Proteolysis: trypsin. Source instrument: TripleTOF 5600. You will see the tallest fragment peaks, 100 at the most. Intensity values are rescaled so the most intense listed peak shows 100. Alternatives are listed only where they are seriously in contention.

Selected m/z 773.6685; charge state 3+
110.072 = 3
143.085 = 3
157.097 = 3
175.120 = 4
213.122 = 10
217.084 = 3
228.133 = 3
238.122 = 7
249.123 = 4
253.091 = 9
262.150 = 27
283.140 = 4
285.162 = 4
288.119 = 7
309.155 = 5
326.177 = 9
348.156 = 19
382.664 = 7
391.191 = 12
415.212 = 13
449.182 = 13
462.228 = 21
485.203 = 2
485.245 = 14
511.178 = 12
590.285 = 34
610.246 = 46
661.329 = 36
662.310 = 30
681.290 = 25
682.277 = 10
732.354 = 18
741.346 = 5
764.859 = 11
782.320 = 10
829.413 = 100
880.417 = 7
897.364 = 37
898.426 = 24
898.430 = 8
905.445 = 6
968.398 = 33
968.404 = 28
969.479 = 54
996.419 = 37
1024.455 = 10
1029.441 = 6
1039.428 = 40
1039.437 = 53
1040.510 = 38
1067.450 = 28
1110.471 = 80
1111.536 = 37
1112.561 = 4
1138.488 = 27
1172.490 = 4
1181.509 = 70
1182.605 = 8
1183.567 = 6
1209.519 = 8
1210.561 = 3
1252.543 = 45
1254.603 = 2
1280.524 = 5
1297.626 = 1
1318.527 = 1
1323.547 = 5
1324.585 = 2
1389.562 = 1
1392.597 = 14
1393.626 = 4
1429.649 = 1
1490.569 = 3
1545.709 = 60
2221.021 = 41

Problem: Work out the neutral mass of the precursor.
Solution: 2317.984 Da, from (m/z − 1.00728) × 3.

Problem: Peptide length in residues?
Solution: Residue count: 23.

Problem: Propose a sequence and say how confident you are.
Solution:
1. HDEEVATDAAAAAAS[+79.9663]PAAQAESR | confident

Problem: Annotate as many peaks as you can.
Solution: 110.072 = Imm-H; 175.120 = y(1); 253.091 = b(2); 262.150 = y(2); 288.119 = int(ATD); 382.664 = b(7)-H2O²⁺; 391.191 = y(3); 415.212 = y(8)²⁺; 449.182 = b(8)²⁺; 462.228 = y(4); 485.245 = y(10)-H3PO4²⁺; 511.178 = b(4); 590.285 = y(5); 610.246 = b(5); 661.329 = y(6); 681.290 = b(6); 732.354 = y(7); 782.320 = b(7); 829.413 = y(8); 897.364 = b(8); 898.430 = y(9)-H3PO4; 968.398 = b(9); 969.479 = y(10)-H3PO4; 996.419 = y(9); 1029.441 = b(21)²⁺; 1039.428 = b(10); 1040.510 = y(11)-H3PO4; 1067.450 = y(10); 1110.471 = b(11); 1111.536 = y(12)-H3PO4; 1138.488 = y(11); 1181.509 = b(12); 1182.605 = y(13)-H3PO4; 1209.519 = y(12); 1252.543 = b(13); 1392.597 = b(15)-H3PO4; 1490.569 = b(15)

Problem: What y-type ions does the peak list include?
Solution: y1, y2, y3, y4, y5, y6, y7, y8, y9, y10, y11 and y12.

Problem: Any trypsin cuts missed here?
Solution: Zero missed sites.